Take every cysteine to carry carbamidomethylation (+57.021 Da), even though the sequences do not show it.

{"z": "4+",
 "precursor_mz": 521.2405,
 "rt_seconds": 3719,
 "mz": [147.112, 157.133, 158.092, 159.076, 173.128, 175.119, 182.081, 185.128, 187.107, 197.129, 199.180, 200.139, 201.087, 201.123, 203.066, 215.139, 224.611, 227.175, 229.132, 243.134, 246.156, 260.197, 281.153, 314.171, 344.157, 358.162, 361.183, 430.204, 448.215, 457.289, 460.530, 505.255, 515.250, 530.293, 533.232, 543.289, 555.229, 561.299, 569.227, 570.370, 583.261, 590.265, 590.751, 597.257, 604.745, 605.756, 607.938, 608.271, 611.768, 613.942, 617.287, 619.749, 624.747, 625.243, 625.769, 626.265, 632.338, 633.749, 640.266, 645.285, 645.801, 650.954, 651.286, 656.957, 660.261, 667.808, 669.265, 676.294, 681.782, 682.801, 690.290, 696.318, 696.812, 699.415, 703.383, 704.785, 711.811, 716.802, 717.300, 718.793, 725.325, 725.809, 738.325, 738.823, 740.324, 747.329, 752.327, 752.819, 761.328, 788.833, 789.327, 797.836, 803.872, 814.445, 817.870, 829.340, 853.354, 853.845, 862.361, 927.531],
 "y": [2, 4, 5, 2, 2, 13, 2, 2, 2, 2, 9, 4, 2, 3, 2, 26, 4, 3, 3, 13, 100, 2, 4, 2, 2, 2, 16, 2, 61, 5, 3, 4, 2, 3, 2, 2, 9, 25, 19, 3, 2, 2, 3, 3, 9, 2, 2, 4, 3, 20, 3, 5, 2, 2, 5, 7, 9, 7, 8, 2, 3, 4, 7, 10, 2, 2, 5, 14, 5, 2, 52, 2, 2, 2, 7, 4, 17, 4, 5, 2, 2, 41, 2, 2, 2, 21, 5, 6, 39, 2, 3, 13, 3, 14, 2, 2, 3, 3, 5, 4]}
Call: LEAAVAQSEQQGEAALSDAR + a calcium ion in place of two protons (+37.947 Da) (site open) [0.40]; or none of these [0.60]
Peaks accounted for:
158.092,y1-NH3
175.119,y1
215.139,a2
224.611,y4²⁺
229.132,y2-NH3
243.134,b2
246.156,y2
281.153,y5²⁺
314.171,b3
344.157,y3-NH3
361.183,y3
430.204,y4-H2O
448.215,y4
543.289,y5-H2O
561.299,y5
632.338,y6

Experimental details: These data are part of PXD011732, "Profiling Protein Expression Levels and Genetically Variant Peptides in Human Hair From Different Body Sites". Sample origin: Homo sapiens. The digestion used trypsin. MS/MS on Q Exactive, fragmentation by HCD.